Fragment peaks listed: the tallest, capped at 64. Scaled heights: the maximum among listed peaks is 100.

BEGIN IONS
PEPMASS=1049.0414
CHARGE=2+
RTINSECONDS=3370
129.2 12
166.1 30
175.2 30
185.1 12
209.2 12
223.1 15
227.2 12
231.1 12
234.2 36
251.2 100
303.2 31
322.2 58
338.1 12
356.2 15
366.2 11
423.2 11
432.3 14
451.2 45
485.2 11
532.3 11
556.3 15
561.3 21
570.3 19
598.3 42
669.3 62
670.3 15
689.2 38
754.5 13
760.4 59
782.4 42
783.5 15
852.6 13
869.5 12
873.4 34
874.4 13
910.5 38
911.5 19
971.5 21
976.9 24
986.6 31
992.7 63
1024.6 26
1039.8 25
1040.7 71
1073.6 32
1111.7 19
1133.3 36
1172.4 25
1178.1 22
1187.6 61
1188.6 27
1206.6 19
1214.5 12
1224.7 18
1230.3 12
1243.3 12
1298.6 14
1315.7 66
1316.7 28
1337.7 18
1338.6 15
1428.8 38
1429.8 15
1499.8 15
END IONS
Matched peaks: 175.2 y1, 223.1 a2, 251.2 b2, 303.2 y2, 322.2 b3, 423.2 a4, 432.3 y3, 451.2 b4, 556.3 b10++, 561.3 y4, 570.3 a5, 598.3 b5, 669.3 b6, 670.3 b6 isotope, 689.2 y5, 754.5 a7, 760.4 y6, 782.4 b7, 783.5 b7 isotope, 873.4 y7, 874.4 y7 isotope, 910.5 b8, 911.5 b8 isotope, 986.6 y8, 992.7 y17++, 1024.6 b9, 1073.6 y9, 1111.7 b10, 1187.6 y10, 1188.6 y10 isotope, 1206.6 b11-H2O, 1224.7 b11, 1298.6 y11-NH3, 1315.7 y11, 1316.7 y11 isotope, 1337.7 b12, 1338.6 b12 isotope, 1428.8 y12, 1429.8 y12 isotope, 1499.8 y13
Ranking:
* IHAEFALQNSLLAQEEQR, 0.99
Mods: none; Elemental formula: C91H145N27O30; Monoisotopic mass: 2096.0651 Da; Explained intensity: 73%; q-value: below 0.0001; Protein: E3 ubiquitin-protein ligase TRIM21 (Trim21, Q62191); Position in protein: 182-199; Neutral mass: 2096.068 Da

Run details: This one is from Mus musculus. Experimental condition: strain: TX1072 female embryonic stem cell line or derived clone; material: embryonic stem cell nuclear extract; extract: anti-FLAG immunoprecipitation, on-bead digest. Digested with trypsin. Acquisition: HCD on Orbitrap Fusion. The fragment scans are low resolution (about ±0.5 m/z).